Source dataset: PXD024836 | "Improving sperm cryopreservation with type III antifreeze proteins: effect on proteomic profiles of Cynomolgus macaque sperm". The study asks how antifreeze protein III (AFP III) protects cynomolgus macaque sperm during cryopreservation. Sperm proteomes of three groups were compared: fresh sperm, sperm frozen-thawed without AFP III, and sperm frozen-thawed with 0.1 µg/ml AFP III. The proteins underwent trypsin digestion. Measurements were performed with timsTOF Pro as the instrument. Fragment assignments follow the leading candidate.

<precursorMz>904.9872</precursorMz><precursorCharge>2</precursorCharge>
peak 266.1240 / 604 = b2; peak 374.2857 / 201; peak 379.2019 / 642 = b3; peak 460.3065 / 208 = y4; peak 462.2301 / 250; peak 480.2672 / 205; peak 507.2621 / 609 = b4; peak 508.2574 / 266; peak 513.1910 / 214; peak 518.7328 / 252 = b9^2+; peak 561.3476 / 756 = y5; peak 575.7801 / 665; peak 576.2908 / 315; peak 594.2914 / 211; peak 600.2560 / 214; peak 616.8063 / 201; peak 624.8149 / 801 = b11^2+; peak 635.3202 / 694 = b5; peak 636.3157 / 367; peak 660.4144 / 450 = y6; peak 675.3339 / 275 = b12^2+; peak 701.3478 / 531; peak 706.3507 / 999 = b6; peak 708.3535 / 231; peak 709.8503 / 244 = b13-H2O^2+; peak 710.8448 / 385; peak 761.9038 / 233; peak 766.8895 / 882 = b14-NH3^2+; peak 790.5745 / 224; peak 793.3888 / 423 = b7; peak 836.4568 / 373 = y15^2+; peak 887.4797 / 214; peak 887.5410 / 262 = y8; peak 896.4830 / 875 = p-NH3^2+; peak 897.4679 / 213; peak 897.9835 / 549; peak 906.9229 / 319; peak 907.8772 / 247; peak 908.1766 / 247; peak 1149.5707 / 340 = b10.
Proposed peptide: HQIQQASENIVTSILK
Certainty: 99%
Other candidates: nothing close
Modifications: none
Error: -10.7 ppm
Bond coverage: 12 of 15
Measured neutral mass: 1807.960 Da